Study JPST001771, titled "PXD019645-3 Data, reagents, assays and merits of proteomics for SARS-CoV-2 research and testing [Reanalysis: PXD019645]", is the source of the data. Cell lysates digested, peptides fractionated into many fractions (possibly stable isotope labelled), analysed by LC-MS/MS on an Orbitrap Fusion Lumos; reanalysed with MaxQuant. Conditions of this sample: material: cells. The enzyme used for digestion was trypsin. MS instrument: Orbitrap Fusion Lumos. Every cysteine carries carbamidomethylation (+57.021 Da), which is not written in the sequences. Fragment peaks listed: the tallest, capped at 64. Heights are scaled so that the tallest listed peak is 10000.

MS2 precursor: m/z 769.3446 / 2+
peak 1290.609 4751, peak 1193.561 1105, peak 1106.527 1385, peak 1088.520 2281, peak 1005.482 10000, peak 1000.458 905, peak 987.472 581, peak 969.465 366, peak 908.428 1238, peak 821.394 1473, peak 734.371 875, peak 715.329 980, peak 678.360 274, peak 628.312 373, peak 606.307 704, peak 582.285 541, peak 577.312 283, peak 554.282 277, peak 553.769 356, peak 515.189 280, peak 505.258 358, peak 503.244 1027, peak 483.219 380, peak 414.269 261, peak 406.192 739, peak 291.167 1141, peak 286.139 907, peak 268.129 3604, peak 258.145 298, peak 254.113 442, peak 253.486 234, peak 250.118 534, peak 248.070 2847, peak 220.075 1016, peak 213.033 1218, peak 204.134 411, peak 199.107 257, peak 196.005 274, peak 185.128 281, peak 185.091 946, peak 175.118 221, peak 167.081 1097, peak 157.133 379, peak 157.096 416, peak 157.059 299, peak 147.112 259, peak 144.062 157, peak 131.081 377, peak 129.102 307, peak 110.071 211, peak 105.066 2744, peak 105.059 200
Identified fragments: 147.112: y1 +K, 204.134: y2 +G, 291.167: y3 +S, 406.192: y4 +D, 505.258: y5 +V, 606.307: y6 +T, 734.371: y8 +GA, 821.394: y9 +S, 908.428: y10 +S, 1005.482: y11 +P, 503.244: y11^2+, 1106.527: y12 +T, 553.769: y12^2+, 1193.561: y13 +S, 1290.609: y14 +P, 248.070: b2 +SC, 129.102: y1-H2O, 987.472: y11-H2O, 1088.520: y12-H2O, 515.189: b5-H2O, 220.075: a2, 157.096: internal PS-CO, 167.081: internal PS-H2O, 185.091: internal PS, 199.107: internal TP, 268.129: internal PST-H2O, 286.139: internal PST
Possible sequences:
  SCPSTPSSGATVDSGK (confident, 99%)
Modified residues: only the fixed ones
Elemental formula: C60H100N18O27S
Intensity explained: 76%
Measured neutral mass: 1536.675 Da